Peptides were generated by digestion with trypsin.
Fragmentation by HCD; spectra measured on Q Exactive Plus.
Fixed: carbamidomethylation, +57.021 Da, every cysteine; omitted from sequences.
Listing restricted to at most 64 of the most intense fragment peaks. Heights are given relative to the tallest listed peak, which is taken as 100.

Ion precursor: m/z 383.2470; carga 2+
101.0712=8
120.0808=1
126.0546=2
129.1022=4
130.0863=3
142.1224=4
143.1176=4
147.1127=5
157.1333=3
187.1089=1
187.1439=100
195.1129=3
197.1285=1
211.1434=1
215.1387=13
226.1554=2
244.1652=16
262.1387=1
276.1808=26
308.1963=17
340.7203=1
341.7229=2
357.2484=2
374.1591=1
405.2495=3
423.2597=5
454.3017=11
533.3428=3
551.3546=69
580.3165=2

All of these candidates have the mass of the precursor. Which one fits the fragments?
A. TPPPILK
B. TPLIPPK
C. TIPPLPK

Result: C, TIPPLPK. How many b and y ions match? 1 for A, 3 for B and 7 for C.

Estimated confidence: almost certain
Peak labels:
187.1439  a2+
551.3546  y5+
276.1808  y5++
308.1963  internal IPP
244.1652  y2+
215.1387  b2+
454.3017  y4+
147.1127  y1+
129.1022  y1-H2O+
195.1129  internal PP
405.2495  internal PPLP
130.0863  y1-NH3+
357.2484  y3+
226.1554  y2-H2O+
211.1434  internal IP
197.1285  b2-H2O+